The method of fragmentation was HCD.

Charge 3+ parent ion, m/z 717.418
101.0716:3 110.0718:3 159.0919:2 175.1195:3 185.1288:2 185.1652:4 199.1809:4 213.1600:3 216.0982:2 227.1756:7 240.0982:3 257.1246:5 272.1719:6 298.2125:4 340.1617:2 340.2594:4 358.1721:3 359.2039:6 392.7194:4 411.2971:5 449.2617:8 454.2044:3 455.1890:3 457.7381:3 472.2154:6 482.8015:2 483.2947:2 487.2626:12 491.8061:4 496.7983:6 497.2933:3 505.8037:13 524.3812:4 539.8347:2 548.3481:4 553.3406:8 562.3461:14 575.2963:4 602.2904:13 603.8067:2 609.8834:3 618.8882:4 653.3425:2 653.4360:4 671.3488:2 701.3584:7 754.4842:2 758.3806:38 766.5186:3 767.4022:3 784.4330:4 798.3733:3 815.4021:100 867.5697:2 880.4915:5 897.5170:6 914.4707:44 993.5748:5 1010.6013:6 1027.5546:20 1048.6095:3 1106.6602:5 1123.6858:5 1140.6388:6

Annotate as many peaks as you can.
- 101.0716: Q immonium
- 175.1195: y1
- 185.1288: int AL
- 185.1652: int LV-CO
- 199.1809: int LL-CO
- 213.1600: int LV
- 216.0982: int QS
- 227.1756: int LL
- 272.1719: y2
- 298.2125: int ALL
- 340.2594: int LLL
- 359.2039: y3
- 411.2971: int ALLL
- 457.7381: y9^2+
- 487.2626: y4
- 602.2904: y5
- 701.3584: y6
- 758.3806: y7
- 798.3733: y8-NH3
- 815.4021: y8
- 914.4707: y9
- 1027.5546: y10
- 1140.6388: y11

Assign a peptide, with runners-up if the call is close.
EDVKKALLLLLVGGVDQSPR
How sure: 90%

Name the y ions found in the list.
y1, y2, y3, y4, y5, y6, y7, y8, y9, y10 and y11.